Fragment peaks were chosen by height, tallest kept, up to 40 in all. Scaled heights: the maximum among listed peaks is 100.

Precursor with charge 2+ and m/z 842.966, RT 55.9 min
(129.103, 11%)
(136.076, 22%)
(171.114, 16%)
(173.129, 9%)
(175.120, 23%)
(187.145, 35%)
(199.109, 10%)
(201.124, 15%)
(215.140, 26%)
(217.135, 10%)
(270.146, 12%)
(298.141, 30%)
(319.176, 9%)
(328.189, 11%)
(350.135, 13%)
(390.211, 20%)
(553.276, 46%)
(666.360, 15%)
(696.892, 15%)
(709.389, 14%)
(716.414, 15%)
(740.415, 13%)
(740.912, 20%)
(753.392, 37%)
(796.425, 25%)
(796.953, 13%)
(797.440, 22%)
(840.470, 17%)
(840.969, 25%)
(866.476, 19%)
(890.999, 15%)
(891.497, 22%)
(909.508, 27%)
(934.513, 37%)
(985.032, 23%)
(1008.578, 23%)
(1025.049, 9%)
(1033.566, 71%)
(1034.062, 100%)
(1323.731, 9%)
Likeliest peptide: TLFSN[Deamidated]IVLSGGSTLFK
Probability: 90%
PTMs: deamidation on N5
Formula: C78H125N17O24
Theoretical neutral mass: 1683.9083 Da
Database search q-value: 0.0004
Protein match: Alpha-centractin (ACTR1A, P61163)
Protein positions: 293-308
Taxon: Homo sapiens
Observed mass: 1683.917 Da
Order not shown by the fragments: T1-L2, S4-I6, G11-K16
Explained peaks: b10+ (1033.566), a2+ (187.145), y9+ (909.508), b2+ (215.140), y8+ (796.425), y10+ (1008.578), y9-H2O+ (891.497), y7+ (709.389), internal FSN[Deamidated] (350.135), internal N[Deamidated]IV (328.189), y1-H2O+ (129.103), y13+ (1323.731)

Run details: The sample was obtained from Homo sapiens. Conditions of this sample: material: lens fiber cells; extract: urea-insoluble fraction; lens region: inner nucleus. Protease for the digest: trypsin. For these measurements the instrument was Q Exactive and fragmentation was done by HCD.